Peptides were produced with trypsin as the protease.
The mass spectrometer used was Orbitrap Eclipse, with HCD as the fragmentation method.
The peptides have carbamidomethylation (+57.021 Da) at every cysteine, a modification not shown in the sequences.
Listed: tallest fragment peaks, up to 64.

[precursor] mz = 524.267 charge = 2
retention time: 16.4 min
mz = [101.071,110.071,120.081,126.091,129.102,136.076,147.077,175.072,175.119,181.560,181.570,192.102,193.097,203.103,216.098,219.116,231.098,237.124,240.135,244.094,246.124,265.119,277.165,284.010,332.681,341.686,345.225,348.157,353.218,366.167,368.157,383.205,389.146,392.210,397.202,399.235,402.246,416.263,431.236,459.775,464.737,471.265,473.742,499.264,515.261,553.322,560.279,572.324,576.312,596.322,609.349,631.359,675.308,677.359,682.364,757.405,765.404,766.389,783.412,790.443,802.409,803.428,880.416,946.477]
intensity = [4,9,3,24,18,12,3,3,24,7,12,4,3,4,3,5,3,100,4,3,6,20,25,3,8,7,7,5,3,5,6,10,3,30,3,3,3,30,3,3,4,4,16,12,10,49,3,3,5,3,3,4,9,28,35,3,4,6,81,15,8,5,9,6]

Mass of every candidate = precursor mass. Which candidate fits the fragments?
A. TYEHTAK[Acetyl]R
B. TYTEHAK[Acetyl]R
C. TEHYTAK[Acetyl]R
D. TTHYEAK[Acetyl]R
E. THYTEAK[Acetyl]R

B fits best. Totals of matched b and y ions: 8 for A, 13 for B, 7 for C, 6 for D and 5 for E.

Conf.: near certain
Identified fragments: 110.071 -> Imm-H; 126.091 -> Imm-K(ac)-NH3; 136.076 -> Imm-Y; 175.119 -> y1; 203.103 -> int TE-CO; 231.098 -> int TE; 237.124 -> a2; 265.119 -> b2; 277.165 -> y4^2+; 332.681 -> y5-H2O^2+; 341.686 -> y5^2+; 345.225 -> y2; 348.157 -> b3-H2O; 366.167 -> b3; 368.157 -> int TEH; 383.205 -> y6-H2O^2+; 392.210 -> y6^2+; 399.235 -> y3-NH3; 416.263 -> y3; 464.737 -> y7-H2O^2+; 473.742 -> y7^2+; 515.261 -> p-H2O^2+; 553.322 -> y4; 682.364 -> y5; 765.404 -> y6-H2O; 766.389 -> y6-NH3; 783.412 -> y6; 946.477 -> y7